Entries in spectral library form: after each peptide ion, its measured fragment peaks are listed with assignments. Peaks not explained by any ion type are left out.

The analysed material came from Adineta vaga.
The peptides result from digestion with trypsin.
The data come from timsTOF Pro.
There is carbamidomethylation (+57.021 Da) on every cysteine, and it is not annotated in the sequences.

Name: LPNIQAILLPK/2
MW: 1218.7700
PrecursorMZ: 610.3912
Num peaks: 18
242.150 9 int. IQ
244.166 20 y(2)
313.188 13 int. IQA
325.185 22 b(3)
357.250 34 y(3)
553.853 100 y(10)++
566.325 17 b(5)
583.420 18 y(5)
637.372 50 b(6)
654.458 26 y(6)
750.449 37 b(7)
765.479 10 y(7)-NH3
782.513 45 y(7)
835.544 14 a(8)
863.536 46 b(8)
895.613 13 y(8)
1009.640 36 y(9)
1106.686 27 y(10)
Assignment confidence: secure

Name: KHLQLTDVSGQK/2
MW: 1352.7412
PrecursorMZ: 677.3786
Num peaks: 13
379.246 15 b(3)
419.220 15 y(4)
518.292 24 y(5)
613.332 100 y(11)++
620.389 23 b(5)
633.323 13 y(6)
668.377 19 precursor-H2O++
668.869 33 precursor-NH3++
734.367 15 y(7)
836.463 12 b(7)
847.453 21 y(8)
975.510 46 y(9)
1088.593 38 y(10)
Assignment confidence: secure

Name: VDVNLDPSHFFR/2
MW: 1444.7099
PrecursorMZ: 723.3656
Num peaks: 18
322.188 5 y(2)
428.217 6 b(4)
442.231 17 int. DVNL
469.263 6 y(3)
513.306 5 a(5)
541.296 6 b(5)
606.319 11 y(4)
616.314 13 y(10)++
639.297 6 b(6)-NH3
656.326 16 b(6)
673.830 9 y(11)++
714.852 6 precursor-NH3++
773.363 5 y(6)-NH3
790.401 100 y(6)
905.428 32 y(7)
1018.508 15 y(8)
1132.554 21 y(9)
1231.634 5 y(10)
Assignment confidence: secure

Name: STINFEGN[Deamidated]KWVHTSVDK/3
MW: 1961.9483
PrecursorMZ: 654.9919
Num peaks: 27
262.139 9 y(2)
284.161 14 b(3)-H2O
375.204 7 int. INF
416.214 12 b(4)
448.243 15 y(4)
549.290 23 y(5)
563.283 9 b(5)
592.298 25 y(15)+++
625.976 6 y(16)+++
627.323 8 y(11)-H2O++
627.821 9 y(11)-H2O++ 13C
636.324 18 y(11)++
636.830 23 y(11)++ 13C
648.989 15 precursor-H2O+++
668.340 7 y(6)-H2O
686.348 47 y(6)
700.846 36 y(12)++
774.381 44 y(13)++
785.416 23 y(7)
822.395 13 y(14)-H2O++
822.889 16 y(14)-NH3++
831.400 100 y(14)++
878.935 6 y(15)-H2O++
879.443 9 y(15)-H2O++ 13C
887.946 34 y(15)++
888.443 50 y(15)++ 13C
971.490 16 y(8)
Assignment confidence: probable